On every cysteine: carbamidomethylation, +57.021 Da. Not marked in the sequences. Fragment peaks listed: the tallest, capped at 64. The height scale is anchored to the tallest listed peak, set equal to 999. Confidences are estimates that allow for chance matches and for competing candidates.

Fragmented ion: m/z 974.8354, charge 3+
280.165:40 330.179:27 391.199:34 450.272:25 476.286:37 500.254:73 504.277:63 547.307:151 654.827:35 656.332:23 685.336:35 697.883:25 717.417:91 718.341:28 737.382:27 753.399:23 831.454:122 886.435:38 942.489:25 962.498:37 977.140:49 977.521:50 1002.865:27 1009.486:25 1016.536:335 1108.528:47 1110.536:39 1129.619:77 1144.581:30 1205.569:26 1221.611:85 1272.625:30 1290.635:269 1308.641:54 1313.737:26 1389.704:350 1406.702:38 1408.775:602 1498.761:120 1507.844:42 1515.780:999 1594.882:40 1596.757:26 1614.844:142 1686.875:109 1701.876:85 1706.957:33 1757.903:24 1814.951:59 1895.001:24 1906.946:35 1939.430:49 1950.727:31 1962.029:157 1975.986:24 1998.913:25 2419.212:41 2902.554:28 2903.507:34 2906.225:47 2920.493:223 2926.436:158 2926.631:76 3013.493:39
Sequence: GLYGINEDVFLSVP(ox)CILGQNGISDVVK
Certainty: 40%
Neutral mass: 2921.484 Da
Fragment annotation: 547.31 -> y5, 717.42 -> y7, 831.45 -> y8, 1016.54 -> y10, 1129.62 -> y11, 1515.78 -> y14, 1614.84 -> y15, 1701.88 -> y16, 1814.95 -> y17, 1962.03 -> y18, 2419.21 -> y22, 391.20 -> b4, 504.28 -> b5, 1108.53 -> b10, 1221.61 -> b11, 1308.64 -> b12, 1906.95 -> b17, 942.49 -> y9-NH3, 500.25 -> y10-NH3^2, 1498.76 -> y14-NH3, 1144.58 -> y21-NH3^2, 1290.64 -> b12-H2O, 1389.70 -> b13-H2O, 476.29 -> a5, 685.34 -> P(ox)CILGQ internal

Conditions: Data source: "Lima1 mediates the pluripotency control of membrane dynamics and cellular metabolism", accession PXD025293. Sampled organism(s): Mus musculus. Experimental condition: treatment: proximity-dependent biotinylation of Lima1 interactors; extract: anti-biotin antibody enrichment of biotinylated peptides. Peptides were produced with trypsin as the protease. Instrument | timsTOF Pro. Processing: isotope clusters collapsed and converted to charge 1; other peaks left as measured.